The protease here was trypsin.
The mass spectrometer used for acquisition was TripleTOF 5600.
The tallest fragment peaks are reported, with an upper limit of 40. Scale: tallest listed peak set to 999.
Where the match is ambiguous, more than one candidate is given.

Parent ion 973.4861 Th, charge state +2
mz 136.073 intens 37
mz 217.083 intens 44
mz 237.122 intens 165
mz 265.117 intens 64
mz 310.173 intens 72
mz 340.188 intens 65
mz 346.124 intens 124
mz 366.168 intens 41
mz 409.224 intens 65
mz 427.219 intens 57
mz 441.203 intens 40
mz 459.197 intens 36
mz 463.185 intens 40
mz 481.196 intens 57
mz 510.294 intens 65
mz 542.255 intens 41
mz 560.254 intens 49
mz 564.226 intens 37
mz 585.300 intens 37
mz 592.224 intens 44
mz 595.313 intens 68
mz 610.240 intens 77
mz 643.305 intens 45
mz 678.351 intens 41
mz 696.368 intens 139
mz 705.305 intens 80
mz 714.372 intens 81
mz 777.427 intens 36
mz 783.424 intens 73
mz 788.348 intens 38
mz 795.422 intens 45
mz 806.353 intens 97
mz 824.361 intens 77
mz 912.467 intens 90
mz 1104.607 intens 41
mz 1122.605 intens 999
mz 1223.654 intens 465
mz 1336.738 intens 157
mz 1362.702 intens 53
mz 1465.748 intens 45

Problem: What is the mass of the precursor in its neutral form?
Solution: (m/z − 1.00728) × 2 = 1944.958 Da.

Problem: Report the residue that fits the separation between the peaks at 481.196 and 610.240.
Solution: The residue mass of glutamate (E) is 129.043, which matches the gap of 129.044.

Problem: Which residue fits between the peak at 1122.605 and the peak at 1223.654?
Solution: The spacing comes out at 101.049. That corresponds to threonine (T), residue mass 101.048.

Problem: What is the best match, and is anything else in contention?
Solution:
#1 TYTDELTPIESSVTVYK (99%)

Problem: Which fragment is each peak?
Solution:
y2	310.173
y4	510.294
y7	783.424
y8	912.467
y10	1122.605
y11	1223.654
y12	1336.738
b2	265.117
b3	366.168
b4	481.196
b5	610.240
b7	824.361
y10-H2O	1104.607
b4-H2O	463.185
b5-H2O	592.224
b6-H2O	705.305
b7-H2O	806.353
a2	237.122
int. TD	217.083
int. PIE	340.188
int. TDE	346.124
int. PIES	427.219
imm. Y	136.073

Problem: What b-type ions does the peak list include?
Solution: b2, b3, b4, b5 and b7.

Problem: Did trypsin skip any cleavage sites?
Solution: No.

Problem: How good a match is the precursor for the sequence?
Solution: The error is +0.4 ppm relative to the theoretical m/z of 973.4857.

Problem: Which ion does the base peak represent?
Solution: The identity of the m/z 1122.605 peak is y10: the last 10 residues (PIESSVTVYK), charge 1+.